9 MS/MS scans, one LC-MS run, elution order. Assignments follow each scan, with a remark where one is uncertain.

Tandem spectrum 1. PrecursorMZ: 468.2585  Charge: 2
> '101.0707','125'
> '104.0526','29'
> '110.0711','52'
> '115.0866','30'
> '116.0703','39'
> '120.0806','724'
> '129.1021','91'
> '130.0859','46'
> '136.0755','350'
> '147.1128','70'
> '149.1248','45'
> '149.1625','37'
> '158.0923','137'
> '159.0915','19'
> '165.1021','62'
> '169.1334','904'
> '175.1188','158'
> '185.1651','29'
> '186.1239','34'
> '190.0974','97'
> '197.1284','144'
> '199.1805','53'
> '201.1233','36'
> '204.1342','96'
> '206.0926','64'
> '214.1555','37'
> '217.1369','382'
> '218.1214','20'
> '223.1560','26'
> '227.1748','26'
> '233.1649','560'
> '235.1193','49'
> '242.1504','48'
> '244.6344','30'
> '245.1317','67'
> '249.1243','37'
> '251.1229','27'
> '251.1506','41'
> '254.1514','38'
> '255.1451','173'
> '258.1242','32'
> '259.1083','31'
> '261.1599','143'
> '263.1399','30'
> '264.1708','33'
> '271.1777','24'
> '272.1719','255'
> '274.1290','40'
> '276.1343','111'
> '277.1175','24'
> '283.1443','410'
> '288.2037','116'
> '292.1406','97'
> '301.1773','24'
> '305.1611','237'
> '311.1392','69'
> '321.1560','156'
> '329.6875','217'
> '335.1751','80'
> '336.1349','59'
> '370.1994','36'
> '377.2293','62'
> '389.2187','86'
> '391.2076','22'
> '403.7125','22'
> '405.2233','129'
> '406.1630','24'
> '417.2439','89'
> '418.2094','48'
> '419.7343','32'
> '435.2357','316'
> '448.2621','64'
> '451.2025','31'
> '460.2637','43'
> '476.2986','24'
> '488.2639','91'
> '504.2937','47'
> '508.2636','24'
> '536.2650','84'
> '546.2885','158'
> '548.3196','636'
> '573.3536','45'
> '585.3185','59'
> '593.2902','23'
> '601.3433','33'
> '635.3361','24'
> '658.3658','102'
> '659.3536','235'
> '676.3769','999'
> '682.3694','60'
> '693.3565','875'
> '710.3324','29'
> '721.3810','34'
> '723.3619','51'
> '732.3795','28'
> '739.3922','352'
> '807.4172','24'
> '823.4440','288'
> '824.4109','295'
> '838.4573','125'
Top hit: PVGPHIMGK (confident, 98%)
Formula: C42H70N12O10S
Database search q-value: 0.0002
Observed mass: 934.502 Da
Peak annotations: 169.13 a2 | 739.39 y7 | 197.13 b2 | 838.46 y8 | 204.13 y2 | 129.10 y1-H2O | 488.26 b5 | 335.18 y3 | 147.11 y1 | 448.26 y4 | 682.37 y6 | 585.32 y5 | 110.07 immonium H | 130.09 y1-NH3 | 573.35 a6 | 460.26 a5 | 254.15 b3 | 370.20 y7++ | 186.12 y2-H2O | 601.34 b6 | 419.73 y8++ | 244.63 b5++ | 104.05 immonium M | 732.38 b7 | 301.18 b6++

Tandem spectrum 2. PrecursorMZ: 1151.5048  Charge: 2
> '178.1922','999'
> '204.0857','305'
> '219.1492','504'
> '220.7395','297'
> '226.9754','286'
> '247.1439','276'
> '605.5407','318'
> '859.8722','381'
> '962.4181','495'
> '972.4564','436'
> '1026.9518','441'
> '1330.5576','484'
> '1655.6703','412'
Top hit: FVSAIEGMHPNQEDHETFVD (tentative, 60%)
Observed mass: 2300.995 Da
Peak annotations: 219.15 a2 | 1330.56 y11 | 1026.95 b18-NH3++ | 972.46 b9 | 1655.67 y14 | 247.14 b2

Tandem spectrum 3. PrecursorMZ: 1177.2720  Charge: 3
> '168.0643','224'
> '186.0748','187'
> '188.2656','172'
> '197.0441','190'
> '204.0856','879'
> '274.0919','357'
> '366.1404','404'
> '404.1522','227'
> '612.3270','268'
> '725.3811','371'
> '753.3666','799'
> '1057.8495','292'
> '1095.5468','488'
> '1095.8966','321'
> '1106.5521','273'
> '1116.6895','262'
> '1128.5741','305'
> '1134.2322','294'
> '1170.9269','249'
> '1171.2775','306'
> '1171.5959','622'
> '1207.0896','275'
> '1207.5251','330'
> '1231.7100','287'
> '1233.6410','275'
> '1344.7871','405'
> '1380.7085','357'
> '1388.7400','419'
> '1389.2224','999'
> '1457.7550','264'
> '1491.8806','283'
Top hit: LVSGMQHPGSAGGVYETTQHFIDIKEHLHIVK isolated at M+1 (tentative, 60%)
Observed mass: 3528.794 Da (M+1 peak)
Peak annotations: 753.37 b7 | 1388.74 y25++ | 1344.79 y11 | 725.38 a7 | 1171.28 precursor-NH3+++ | 1231.71 y10 | 1491.88 y12 | 1207.09 b23++ | 1116.69 y9 | 1170.93 precursor-H2O+++

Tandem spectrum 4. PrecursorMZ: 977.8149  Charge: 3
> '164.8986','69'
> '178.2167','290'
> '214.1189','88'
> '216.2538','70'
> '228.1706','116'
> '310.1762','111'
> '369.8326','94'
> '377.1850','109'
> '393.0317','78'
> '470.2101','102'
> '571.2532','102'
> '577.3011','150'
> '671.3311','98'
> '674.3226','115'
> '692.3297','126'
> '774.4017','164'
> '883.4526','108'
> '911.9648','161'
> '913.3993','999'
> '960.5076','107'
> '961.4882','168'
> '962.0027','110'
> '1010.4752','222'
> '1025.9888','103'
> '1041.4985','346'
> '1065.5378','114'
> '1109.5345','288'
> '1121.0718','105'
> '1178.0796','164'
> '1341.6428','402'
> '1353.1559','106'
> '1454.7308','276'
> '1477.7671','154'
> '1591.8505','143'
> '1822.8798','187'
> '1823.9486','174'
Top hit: VKGYEN(+0.98)GNFVGPTIISNVKPNMTC(+57.02)YK (fairly confident, 95%)
Formula: C130H203N33O40S2
Observed mass: 2930.423 Da
Peak annotations: 913.40 y7 | 1341.64 y11 | 1041.50 y8 | 1109.53 b10 | 1454.73 y12 | 1010.48 b9 | 961.49 y17++ | 1178.08 y21++ | 911.96 y16++ | 1477.77 b14 | 577.30 b5 | 692.33 b6 | 228.17 b2 | 674.32 b6-H2O | 310.18 y2 | 883.45 y15++ | 571.25 y4 | 470.21 y3 | 671.33 y11++ | 214.12 int. NV

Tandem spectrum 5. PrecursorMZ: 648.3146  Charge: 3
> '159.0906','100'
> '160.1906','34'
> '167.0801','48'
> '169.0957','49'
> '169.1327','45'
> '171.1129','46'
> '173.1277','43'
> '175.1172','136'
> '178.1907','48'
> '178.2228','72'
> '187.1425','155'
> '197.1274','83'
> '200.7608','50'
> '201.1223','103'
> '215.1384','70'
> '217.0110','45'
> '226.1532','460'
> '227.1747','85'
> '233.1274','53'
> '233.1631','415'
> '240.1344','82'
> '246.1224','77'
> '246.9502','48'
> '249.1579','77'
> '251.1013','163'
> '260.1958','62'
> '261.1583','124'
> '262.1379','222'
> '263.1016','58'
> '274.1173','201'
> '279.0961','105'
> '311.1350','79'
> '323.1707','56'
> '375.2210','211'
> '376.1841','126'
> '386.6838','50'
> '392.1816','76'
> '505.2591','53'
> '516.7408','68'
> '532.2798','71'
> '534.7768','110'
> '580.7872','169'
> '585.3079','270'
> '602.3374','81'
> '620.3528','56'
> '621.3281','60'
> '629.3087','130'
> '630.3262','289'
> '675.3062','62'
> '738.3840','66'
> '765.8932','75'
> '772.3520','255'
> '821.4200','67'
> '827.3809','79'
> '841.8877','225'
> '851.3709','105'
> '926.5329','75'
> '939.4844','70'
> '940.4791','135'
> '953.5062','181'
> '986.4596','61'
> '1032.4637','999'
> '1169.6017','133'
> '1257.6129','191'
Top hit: LFDYFPKPYPNS(+27.99)EAAR (fairly confident, 85%)
Formula: C92H127N21O26
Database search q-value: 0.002
Observed mass: 1941.922 Da
Peak annotations: 1032.46 y9 | 233.16 a2 | 772.35 y7 | 841.89 y14++ | 1257.61 y11 | 580.79 y10++ | 175.12 y1 | 629.31 y11++ | 376.18 b3 | 261.16 b2 | 516.74 y9++ | 675.31 y6 | 386.68 y7++

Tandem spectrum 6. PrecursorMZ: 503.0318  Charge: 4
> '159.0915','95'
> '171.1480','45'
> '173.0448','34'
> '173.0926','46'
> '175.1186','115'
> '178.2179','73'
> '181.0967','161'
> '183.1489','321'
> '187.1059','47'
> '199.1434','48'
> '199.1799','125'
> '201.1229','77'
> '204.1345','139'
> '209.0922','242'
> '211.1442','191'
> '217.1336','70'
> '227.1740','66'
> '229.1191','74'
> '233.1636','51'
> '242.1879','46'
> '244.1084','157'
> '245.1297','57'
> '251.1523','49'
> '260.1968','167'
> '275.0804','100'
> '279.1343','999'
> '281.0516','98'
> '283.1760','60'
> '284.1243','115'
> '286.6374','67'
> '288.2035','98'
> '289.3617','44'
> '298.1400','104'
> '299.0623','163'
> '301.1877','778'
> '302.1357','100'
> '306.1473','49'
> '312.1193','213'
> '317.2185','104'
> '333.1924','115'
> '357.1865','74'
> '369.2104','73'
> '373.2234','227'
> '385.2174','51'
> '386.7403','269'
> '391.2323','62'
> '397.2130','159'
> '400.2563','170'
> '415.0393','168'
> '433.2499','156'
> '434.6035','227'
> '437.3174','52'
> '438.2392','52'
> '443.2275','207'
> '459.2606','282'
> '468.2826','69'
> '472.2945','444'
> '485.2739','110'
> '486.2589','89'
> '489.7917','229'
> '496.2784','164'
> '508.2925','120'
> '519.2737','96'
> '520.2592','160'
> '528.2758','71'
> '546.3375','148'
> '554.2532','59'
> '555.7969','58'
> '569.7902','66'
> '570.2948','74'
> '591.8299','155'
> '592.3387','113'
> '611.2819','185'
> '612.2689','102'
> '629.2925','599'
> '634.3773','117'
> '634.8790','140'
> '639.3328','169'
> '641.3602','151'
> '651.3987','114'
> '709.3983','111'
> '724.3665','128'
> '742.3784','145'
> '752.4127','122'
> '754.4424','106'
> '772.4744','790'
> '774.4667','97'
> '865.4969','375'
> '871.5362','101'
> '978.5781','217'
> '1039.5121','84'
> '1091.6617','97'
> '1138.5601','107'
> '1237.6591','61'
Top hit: no confident match
Observed mass: 2008.098 Da

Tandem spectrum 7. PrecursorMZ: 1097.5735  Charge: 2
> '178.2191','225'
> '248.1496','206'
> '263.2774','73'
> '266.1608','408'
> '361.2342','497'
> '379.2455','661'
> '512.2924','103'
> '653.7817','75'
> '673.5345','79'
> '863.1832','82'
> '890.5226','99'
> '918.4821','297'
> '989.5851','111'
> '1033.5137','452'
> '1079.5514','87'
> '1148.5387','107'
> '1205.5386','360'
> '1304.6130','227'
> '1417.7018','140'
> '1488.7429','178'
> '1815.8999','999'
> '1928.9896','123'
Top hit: HKIPVMALVGN(+0.98)DAGWTQISR (fairly confident, 90%)
Formula: C97H156N28O28S
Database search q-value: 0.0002
Observed mass: 2193.132 Da
Peak annotations: 1815.90 y17 | 379.25 b3 | 361.23 b3-H2O | 1033.51 y9 | 266.16 b2 | 1205.54 y11 | 918.48 y8 | 1304.61 y12 | 248.15 b2-H2O | 1488.74 y14 | 1417.70 y13 | 1928.99 y18 | 989.59 b9 | 1148.54 y10 | 512.29 int. PVMAL | 890.52 b8

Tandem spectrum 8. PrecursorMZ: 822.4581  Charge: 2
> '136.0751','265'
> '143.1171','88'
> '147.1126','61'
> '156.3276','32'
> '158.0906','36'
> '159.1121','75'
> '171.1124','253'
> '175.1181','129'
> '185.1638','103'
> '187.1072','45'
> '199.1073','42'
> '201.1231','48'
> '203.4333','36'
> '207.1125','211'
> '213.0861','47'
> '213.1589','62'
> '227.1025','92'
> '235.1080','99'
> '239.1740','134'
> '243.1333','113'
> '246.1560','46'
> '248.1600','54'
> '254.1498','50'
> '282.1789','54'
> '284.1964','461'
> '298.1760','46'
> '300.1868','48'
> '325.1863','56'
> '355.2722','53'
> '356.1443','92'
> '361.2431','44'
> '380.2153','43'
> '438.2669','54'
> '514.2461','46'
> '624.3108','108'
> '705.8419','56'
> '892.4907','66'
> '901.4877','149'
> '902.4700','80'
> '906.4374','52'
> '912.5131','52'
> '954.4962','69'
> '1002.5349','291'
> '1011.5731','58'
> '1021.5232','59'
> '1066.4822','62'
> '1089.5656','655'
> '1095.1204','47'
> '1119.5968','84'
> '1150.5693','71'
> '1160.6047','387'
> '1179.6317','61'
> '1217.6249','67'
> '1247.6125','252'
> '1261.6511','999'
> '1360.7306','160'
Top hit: VALVTASTD(-18.01)GIGFAIAR (leaning, 80%)
Observed mass: 1642.902 Da
Peak annotations: 1261.65 y13 | 1089.57 y11 | 284.20 b3 | 1160.60 y12 | 1002.53 y10 | 171.11 b2 | 1360.73 y14 | 901.49 y9 | 175.12 y1 | 185.16 int. LV-CO | 143.12 a2 | 213.16 int. LV | 201.12 int. VT | 246.16 y2 | 158.09 y1-NH3

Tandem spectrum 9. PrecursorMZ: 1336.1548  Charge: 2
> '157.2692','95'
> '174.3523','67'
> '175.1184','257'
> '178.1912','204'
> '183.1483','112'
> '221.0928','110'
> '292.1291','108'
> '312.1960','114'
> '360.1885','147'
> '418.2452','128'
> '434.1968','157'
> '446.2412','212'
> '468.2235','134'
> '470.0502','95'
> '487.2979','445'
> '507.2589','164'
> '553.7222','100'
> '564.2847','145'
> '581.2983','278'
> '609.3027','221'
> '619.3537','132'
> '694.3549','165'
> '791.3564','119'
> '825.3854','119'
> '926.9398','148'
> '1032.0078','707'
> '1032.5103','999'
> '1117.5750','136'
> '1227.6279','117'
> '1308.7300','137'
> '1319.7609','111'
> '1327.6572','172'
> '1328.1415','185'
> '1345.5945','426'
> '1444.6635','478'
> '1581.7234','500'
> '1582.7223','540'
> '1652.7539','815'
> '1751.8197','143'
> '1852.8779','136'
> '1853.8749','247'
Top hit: YGAFGLPITVAHVD(-18.01)GQTHMLFGSDR (tentative, 60%); else YGAFGLPITVAHVDGQT(-18.01)HMLFGSDR (doubtful, 25%)
Observed mass: 2670.295 Da
Peak annotations for the first candidate: 1032.51 y19++ iso1 | 1652.75 y15 | 1032.01 y19++ | 1582.72 y14 iso1 | 1581.72 y14 | 1444.66 y13 | 1345.59 y12 | 175.12 y1 | 1853.87 y17 iso1 | 609.30 b6 | 1327.66 precursor-NH3++ | 694.35 y6 | 434.20 y4 | 926.94 y17++ | 1751.82 y16 | 1852.88 y17 | 619.35 int. PITVAH | 825.39 y7 | 791.36 y14++ | 221.09 b2 | 292.13 b3

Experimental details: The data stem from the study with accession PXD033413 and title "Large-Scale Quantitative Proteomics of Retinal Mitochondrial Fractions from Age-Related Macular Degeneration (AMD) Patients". Sample species: Homo sapiens. Sample details: material: retinal pigment epithelium, organelle-enriched fraction; clinical group: early AMD (Minnesota Grading System stage 2). Proteins were subjected to digestion with trypsin. Spectra from Orbitrap Fusion Lumos.